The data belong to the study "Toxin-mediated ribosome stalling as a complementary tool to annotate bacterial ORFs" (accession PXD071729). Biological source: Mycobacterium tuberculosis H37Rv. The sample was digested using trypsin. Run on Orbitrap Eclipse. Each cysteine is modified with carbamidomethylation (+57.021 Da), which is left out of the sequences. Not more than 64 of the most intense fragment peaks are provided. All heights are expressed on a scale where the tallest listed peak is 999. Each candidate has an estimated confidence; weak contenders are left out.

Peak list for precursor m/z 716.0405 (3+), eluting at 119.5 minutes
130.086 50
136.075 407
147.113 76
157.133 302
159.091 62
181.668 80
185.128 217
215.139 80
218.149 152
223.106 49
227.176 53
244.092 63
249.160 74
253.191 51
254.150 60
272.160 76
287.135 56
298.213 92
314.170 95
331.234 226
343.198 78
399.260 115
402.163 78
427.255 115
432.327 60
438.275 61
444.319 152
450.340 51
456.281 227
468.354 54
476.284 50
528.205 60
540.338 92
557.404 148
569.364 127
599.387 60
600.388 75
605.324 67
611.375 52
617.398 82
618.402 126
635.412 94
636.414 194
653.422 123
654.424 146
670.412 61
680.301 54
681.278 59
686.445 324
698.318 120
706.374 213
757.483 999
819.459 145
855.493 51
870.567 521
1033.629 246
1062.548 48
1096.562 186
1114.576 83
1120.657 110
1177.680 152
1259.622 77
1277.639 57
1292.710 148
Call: ALADLVVTDGEGWLTELSTR [fairly high]
Molecular formula: C94H152N24O33 | Theoretical neutral mass: 2145.0954 Da | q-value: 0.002 | From protein: Probable helicase HelZ (helZ, I6YCF3) | Organism: Mycobacterium tuberculosis | Measured neutral mass: 2145.100 Da | Order not fixed by the main ion series: A1-L2, A3-E11, G12-W13, L17-R20
Annotation: [(157.133, "a2"), (159.091, "immonium W"), (185.128, "b2"), (476.284, "y4"), (605.324, "y5"), (706.374, "y6"), (819.459, "y7"), (1062.548, "y9")]
Probably mixed in: ALITGITGQDGSYLAELLLAK [z=3] - y1 147.113, y2 218.149, b3 298.213, y3 331.234, b4 399.260, y4 444.319, b5 456.281, y5 557.404, b6 569.364, b7 670.412, y6 686.445, y7 757.483, b9 855.493, y8 870.567, y9 1033.629, b12 1114.576, y10 1120.657, y11 1177.680, b13 1277.639, y12 1292.710